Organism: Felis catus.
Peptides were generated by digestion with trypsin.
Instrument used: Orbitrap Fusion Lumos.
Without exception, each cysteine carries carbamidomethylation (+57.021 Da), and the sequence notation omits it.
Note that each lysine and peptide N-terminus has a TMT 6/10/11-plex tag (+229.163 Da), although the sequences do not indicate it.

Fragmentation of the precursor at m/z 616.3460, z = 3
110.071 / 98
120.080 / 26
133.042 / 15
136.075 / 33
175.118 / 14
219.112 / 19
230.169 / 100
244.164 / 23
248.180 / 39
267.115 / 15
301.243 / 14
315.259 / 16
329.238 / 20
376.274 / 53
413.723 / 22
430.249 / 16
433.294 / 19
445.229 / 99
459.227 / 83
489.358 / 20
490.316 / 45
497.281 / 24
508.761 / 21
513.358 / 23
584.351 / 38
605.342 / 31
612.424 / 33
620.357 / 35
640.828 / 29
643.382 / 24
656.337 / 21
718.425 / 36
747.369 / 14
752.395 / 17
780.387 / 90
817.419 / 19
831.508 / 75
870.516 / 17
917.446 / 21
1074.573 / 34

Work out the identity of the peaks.
110.071: imm. H | 133.042: imm. C(cam) | 136.075: imm. Y | 230.169: intact tag | 315.259: a1+ | 376.274: y1+ | 459.227: b5++ | 490.316: y2+ | 508.761: b6++ | 605.342: y3+ | 620.357: b3+ | 718.425: y4+ | 752.395: a4+ | 780.387: b4+ | 831.508: y5+ | 917.446: b5+

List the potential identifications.
IYNCHVLLDNK [0.99]